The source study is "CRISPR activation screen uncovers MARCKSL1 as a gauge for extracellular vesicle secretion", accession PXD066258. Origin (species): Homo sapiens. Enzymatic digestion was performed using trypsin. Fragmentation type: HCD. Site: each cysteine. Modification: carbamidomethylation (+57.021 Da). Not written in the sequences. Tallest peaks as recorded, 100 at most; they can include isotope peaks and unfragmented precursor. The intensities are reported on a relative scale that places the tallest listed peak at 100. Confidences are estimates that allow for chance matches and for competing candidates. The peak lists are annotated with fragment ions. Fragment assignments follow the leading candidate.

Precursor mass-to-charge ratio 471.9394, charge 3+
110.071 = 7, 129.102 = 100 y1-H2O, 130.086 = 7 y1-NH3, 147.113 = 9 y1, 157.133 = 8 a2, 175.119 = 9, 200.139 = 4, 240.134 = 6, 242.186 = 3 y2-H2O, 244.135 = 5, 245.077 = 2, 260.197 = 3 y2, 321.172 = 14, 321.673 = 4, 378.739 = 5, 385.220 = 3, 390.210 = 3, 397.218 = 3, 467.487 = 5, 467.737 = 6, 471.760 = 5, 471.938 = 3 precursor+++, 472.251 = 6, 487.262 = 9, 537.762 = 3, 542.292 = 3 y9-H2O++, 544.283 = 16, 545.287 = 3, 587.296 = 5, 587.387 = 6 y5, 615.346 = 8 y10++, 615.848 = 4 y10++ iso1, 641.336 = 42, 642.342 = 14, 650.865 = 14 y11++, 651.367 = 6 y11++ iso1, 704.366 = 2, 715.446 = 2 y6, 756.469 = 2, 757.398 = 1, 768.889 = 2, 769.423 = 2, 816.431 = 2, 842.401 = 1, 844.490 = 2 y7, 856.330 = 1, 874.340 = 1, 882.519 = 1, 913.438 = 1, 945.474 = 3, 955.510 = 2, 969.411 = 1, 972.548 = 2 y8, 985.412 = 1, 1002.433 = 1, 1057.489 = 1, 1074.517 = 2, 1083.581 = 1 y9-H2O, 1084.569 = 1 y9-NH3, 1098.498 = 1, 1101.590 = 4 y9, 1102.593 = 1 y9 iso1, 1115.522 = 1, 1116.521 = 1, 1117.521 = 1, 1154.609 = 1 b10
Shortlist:
- LAKEQEQAQKLK: 0.99
PTMs: none; Formula: C61H108N18O20; Cleavages seen: 9 of 11; Taxon: Homo sapiens; Measured neutral mass: 1412.796 Da; Order not shown by the fragments: A8-K10